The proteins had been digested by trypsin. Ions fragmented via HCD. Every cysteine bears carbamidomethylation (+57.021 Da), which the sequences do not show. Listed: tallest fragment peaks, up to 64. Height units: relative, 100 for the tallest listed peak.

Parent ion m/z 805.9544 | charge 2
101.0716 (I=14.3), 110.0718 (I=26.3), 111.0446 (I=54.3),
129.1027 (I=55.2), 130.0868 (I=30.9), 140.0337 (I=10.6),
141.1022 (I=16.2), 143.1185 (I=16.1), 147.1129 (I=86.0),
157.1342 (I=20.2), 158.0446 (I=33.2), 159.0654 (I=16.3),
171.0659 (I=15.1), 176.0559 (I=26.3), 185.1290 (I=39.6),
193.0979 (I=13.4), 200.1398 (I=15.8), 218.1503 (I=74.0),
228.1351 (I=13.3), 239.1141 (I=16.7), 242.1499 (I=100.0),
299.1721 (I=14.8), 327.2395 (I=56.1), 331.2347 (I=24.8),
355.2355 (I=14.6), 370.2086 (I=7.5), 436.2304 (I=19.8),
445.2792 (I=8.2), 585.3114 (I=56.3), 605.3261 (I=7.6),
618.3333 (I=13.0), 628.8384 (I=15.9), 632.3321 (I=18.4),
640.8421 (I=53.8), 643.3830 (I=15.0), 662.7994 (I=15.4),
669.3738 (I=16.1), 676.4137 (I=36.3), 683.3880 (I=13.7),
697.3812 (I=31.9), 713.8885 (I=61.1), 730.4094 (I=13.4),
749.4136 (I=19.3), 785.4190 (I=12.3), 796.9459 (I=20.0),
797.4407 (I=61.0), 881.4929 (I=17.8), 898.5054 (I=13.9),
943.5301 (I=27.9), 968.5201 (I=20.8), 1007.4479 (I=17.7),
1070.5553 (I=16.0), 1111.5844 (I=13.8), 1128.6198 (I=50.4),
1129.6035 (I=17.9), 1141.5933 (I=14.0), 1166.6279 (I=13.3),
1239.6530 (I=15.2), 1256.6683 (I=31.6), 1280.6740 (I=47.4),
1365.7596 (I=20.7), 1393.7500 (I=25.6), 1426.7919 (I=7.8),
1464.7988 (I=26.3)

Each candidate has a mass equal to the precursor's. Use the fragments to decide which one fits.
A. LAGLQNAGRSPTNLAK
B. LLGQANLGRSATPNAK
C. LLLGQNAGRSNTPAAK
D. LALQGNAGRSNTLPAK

(A)

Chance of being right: 99%
Interpreted peaks: y1 (147.1129), y2 (218.1503), y3 (331.2347), y4 (445.2792), y6 (643.3830), y7 (730.4094), y9 (943.5301), y11 (1128.6198), y12 (1256.6683), y12^2 (628.8384), y14 (1426.7919), y14^2 (713.8885), y15^2 (749.4136), b2 (185.1290), b3 (242.1499), b4 (355.2355), b9 (881.4929), b10 (968.5201), b12 (1166.6279), b13 (1280.6740), b13^2 (640.8421), b14 (1393.7500), b14^2 (697.3812), b15 (1464.7988), y1-H2O (129.1027), y1-NH3 (130.0868), y2-H2O (200.1398), y11-NH3 (1111.5844), y12-NH3 (1239.6530), b13-NH3^2 (632.3321), a2 (157.1342), a4 (327.2395), a14 (1365.7596), precursor-H2O^2 (796.9459), precursor-NH3^2 (797.4407), internal NL (228.1351), internal GLQ (299.1721), internal AGLQ (370.2086), Imm-Q (101.0716)